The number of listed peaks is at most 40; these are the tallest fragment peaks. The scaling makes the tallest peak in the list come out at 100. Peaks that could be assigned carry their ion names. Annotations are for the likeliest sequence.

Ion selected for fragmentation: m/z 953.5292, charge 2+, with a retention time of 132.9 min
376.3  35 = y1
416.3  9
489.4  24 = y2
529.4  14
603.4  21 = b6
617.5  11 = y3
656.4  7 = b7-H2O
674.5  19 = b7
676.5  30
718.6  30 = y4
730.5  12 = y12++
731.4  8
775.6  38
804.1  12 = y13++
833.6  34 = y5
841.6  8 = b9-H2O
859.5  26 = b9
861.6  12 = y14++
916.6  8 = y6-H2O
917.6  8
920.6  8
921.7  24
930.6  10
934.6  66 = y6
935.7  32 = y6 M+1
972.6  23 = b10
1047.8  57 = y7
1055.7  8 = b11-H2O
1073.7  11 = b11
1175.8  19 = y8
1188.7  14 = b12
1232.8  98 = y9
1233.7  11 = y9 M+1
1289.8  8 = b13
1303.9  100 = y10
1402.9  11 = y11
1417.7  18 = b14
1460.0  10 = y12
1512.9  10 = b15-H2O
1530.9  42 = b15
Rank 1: LADFGVAGQLTDTQIK(tmt)
P(correct): 0.99
Modifications: a TMT 6/10/11-plex tag on K16; Molecular formula: C82[13C]4H141N20[15N]O27; Explained intensity: 84%; Bond coverage: 14 of 15; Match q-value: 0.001; Order not fixed by the main ion series: L1-A2

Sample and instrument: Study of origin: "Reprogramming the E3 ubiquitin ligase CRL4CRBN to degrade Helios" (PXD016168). This one is from Homo sapiens. Sample conditions: run type: fraction series; strain: Jurkat; material: cells; health: T-cell acute lymphoblastic leukemia cell line; time: 4 hours; tmt channels: vehicle (DMSO) x3, ALV1 1 µM, ALV2 1 µM; fraction: 18. Digestion of the proteins employed trypsin. These are CID spectra acquired on Orbitrap Fusion Lumos. Fragments were measured at unit resolution, so match them within 0.5 m/z.